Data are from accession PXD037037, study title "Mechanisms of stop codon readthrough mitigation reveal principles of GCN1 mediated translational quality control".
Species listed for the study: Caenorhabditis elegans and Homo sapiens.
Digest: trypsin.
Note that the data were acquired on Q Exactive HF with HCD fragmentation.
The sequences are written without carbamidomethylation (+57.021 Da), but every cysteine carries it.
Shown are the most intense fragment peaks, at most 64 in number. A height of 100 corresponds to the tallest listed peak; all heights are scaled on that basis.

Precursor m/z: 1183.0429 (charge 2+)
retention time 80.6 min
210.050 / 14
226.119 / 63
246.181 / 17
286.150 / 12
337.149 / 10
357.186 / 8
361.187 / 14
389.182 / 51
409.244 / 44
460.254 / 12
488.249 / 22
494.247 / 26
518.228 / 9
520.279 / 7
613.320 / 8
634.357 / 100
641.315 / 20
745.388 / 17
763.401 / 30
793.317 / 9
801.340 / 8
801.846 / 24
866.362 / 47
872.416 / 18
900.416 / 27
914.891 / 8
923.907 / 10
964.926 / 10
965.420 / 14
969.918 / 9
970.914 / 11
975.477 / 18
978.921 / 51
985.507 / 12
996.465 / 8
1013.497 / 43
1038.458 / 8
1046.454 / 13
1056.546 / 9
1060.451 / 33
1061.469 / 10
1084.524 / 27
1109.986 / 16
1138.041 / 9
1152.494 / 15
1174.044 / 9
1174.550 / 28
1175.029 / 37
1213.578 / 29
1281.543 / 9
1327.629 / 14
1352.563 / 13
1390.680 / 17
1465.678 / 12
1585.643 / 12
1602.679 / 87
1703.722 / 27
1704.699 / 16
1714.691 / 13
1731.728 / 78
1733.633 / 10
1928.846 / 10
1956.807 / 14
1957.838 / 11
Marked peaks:
246.181 → y2 +VK
409.244 → y3 +Y
634.357 → y5 +PQ
763.401 → y6 +E
1038.458 → y8 +CD
1152.494 → y9 +N
1281.543 → y10 +E
1352.563 → y11 +A
1465.678 → y12 +L
286.150 → b2 +RE
357.186 → b3 +A
494.247 → b4 +H
641.315 → b5 +F
801.340 → b6 +C
900.416 → b7 +V
1013.497 → b8 +L
1084.524 → b9 +A
1213.578 → b10 +E
1327.629 → b11 +N
1602.679 → b13 +CD
801.846 → b13²⁺
1731.728 → b14 +E
866.362 → b14²⁺
914.891 → b15²⁺ +P
978.921 → b16²⁺ +Q
1060.451 → b17²⁺ +Y
1109.986 → b18²⁺ +V
520.279 → y4-NH3
745.388 → y6-H2O
996.465 → b8-NH3
1585.643 → b13-NH3
1714.691 → b14-NH3
969.918 → b16-H2O²⁺
613.320 → a5
872.416 → a7
985.507 → a8
1056.546 → a9
1703.722 → a14
1174.044 → p-H2O²⁺
226.119 → int(PQ)
389.182 → int(PQY)
488.249 → int(PQYV)
518.228 → int(EPQY)
Peptide matches: {"REAHFCVLAENCDEPQYVK": "99%"}
Chemical formula: C101H153N29O33S2
Calculated mass: 2364.0627 Da
Protein match: Small ribosomal subunit protein eS12 (rps-12, P49196)
Residues: 53-71
Protein's organism: Caenorhabditis elegans
Order taken from the database: R1-E2, C12-D13